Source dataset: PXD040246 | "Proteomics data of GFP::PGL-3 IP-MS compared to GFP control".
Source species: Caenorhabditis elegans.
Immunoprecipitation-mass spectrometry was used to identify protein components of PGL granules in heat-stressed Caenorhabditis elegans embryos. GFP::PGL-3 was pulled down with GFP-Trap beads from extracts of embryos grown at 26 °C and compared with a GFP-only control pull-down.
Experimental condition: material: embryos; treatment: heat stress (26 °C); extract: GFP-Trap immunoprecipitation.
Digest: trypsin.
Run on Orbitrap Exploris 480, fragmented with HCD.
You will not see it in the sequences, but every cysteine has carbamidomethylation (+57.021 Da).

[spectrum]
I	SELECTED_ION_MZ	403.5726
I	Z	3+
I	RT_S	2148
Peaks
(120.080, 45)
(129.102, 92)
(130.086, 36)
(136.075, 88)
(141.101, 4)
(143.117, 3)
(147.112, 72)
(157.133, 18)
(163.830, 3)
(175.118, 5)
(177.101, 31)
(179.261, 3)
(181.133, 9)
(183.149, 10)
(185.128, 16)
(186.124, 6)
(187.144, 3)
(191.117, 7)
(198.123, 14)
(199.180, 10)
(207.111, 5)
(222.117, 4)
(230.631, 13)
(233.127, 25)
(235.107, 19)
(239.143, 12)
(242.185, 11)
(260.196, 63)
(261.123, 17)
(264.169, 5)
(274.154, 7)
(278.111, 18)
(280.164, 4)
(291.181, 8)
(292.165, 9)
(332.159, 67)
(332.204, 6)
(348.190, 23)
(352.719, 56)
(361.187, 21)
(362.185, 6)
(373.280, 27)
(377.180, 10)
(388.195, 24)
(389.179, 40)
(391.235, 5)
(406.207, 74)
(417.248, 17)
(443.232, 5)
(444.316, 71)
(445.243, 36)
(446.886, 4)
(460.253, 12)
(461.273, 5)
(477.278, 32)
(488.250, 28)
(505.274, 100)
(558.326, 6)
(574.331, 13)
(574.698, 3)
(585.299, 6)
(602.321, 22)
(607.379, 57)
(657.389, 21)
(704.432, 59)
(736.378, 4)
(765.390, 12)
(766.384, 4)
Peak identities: b4 = 505.274 | y1-H2O = 129.102 | Y immonium = 136.075 | b3 = 406.207 | y1 = 147.112 | y4 = 444.316 | internal PYA = 332.159 | y2 = 260.196 | y6 = 704.432 | y5 = 607.379 | y6²⁺ = 352.719 | b3-NH3 = 389.179 | internal PYAI = 445.243 | y1-NH3 = 130.086 | a4 = 477.278 | b4-NH3 = 488.250 | y3 = 373.280 | internal PY-CO = 233.127 | b3-H2O = 388.195 | internal YAI = 348.190 | b5 = 602.321 | internal YA = 235.107 | internal AI-CO = 157.133 | internal YN = 278.111 | internal PY = 261.123 | internal AI = 185.128 | a5 = 574.331 | b6 = 765.390 | y2-H2O = 242.185 | internal YNV = 377.180 | b2 = 292.165 | b2-H2O = 274.154 | internal PYAII = 558.326 | b5-NH3 = 585.299 | internal YA-CO = 207.111 | a2 = 264.169 | internal YAII = 461.273 | y3²⁺ = 187.144
Matches:
- KYNVPYAIIK [99%]
Molecular formula: C59H93N13O14
Calculated mass: 1207.6965 Da
Precursor mass error: -0.4 ppm
Explained intensity: 81%
Cleavages seen: 8 of 9
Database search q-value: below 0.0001
Taxon: Caenorhabditis elegans
Neutral mass: 1207.696 Da
Residues the ladder does not order: K1-Y2